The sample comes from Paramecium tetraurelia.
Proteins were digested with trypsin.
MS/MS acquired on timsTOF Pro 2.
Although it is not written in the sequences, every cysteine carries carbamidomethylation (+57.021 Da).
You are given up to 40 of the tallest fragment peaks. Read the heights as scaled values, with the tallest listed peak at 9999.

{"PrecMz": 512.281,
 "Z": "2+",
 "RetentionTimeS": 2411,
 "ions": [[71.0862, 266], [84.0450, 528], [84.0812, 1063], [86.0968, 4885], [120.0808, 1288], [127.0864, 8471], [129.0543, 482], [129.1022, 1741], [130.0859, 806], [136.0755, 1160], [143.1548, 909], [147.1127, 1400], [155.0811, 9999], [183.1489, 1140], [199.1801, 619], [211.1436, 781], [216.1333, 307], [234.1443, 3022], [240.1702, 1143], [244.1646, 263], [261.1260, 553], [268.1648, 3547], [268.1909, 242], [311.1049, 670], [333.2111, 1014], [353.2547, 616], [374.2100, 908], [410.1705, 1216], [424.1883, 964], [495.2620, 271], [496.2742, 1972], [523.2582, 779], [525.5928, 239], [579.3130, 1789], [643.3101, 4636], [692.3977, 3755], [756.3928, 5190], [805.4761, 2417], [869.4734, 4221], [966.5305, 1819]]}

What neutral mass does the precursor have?
The value is 1022.547 Da, the product of (m/z − 1.00728) and 2.

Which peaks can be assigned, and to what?
84.0812  immonium K-NH3
86.0968  immonium L/I
127.0864  a2
129.1022  y1-H2O
130.0859  y1-NH3
136.0755  immonium Y
147.1127  y1
155.0811  b2
183.1489  int PL-CO
211.1436  int PL
216.1333  y2-H2O
234.1443  y2
240.1702  a3
261.1260  int IM(ox)
268.1648  b3
311.1049  int M(ox)Y
333.2111  y3
374.2100  int LIM(ox)
410.1705  int M(ox)YV
424.1883  int IM(ox)Y
496.2742  y4
523.2582  int IM(ox)YV
579.3130  y5-CH4SO
643.3101  y5
692.3977  y6-CH4SO
756.3928  y6
805.4761  y7-CH4SO
869.4734  y7
966.5305  y8

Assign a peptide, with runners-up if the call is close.
GPLIM(ox)YVSK
Certainty: 99%

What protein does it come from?
Tr-type G domain-containing protein (GSPATT00035387001, A0C641), residues 370 to 378; number of other genes with the same peptide: 2.

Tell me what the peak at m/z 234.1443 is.
The ion y2 accounts for m/z 234.1443: the last 2 residues (SK), charge 1+.